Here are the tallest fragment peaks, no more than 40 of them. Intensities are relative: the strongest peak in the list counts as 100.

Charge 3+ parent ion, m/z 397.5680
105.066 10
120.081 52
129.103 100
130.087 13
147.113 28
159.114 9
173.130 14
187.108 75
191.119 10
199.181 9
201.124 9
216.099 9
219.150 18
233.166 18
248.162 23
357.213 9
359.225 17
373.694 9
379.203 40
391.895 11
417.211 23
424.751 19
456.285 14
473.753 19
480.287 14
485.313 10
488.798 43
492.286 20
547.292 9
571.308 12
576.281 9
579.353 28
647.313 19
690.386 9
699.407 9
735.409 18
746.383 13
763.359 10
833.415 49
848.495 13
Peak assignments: 147.113 y1+ +K, 248.162 y2+ +T, 379.203 y3+ +M, 492.286 y4+ +I, 735.409 y6+ +DK, 848.495 y7+ +I, 424.751 y7++, 488.798 y8++ +K, 359.225 y9+++ +V, 456.285 b4+, 571.308 b5+ +D, 699.407 b6+ +K, 129.103 y1-H2O+, 130.087 y1-NH3+, 480.287 y8-NH3++, 187.108 a2+, 391.895 precursor-NH3+++, 357.213 internal KID, 485.313 internal KIDK
Rank 1: DVKIDKIMTK, firm, 99%
PTMs: none; Calculated mass: 1189.6740 Da; Error: +6.8 ppm; Matched intensity: 58%; Bonds covered: 9 of 9; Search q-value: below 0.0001; Protein: CBS domain-containing protein (MMP1016, Q6LYH5); Position in protein: 124-133; Observed mass: 1189.682 Da; Order not fixed by the main ion series: none

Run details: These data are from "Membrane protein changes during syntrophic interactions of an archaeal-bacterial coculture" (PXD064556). The study covers Nitratidesulfovibrio vulgaris str. Hildenborough and Methanococcus maripaludis S2. Experimental condition: material: whole cells; medium: CCMA medium, anaerobic, 37 °C; time: stationary phase. Enzyme: trypsin. These are HCD spectra acquired on Orbitrap Exploris 480.